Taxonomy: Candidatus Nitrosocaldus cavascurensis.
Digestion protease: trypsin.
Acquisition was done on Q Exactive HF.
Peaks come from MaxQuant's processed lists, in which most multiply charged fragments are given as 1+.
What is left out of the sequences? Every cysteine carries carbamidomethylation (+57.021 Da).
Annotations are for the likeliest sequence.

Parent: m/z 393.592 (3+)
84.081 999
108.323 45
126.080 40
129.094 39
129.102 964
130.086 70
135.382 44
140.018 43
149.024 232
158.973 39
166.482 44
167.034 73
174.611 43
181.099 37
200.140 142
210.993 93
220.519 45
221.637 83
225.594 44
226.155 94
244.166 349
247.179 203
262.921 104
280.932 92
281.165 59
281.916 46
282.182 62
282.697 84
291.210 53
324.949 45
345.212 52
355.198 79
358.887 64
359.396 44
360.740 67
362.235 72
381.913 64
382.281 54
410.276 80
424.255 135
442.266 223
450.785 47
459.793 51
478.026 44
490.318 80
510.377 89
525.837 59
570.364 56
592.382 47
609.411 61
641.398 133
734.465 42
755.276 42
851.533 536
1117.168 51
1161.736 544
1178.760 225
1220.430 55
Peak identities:
244.166	y2 +PK
345.212	y3 +T
442.266	y4 +P
221.637	y4++
570.364	y5 +K
641.398	y6 +A
851.533	y8 +PI
490.318	y9++ +K
525.837	y10++ +A
200.140	b2 +KA
609.411	b6
129.102	y1-H2O
130.086	y1-NH3
226.155	y2-H2O
424.255	y4-H2O
592.382	b6-NH3
360.740	b7-NH3++
459.793	b9-NH3++
1178.760	p
282.182	int(PIA)
410.276	int(AKPI)
84.081	immonium K-NH3
First choice: KAKPIAKPTPK (confidence 99%)
PTMs: none
Elemental formula: C55H99N15O13
Calculated mass: 1177.7547 Da
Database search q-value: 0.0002
Protein match: Putative cytochrome b/b6 (petB, A0A2K5AP22)
Position in protein: 454-464
Organism: Candidatus Nitrosocaldus
Precursor neutral mass: 1177.754 Da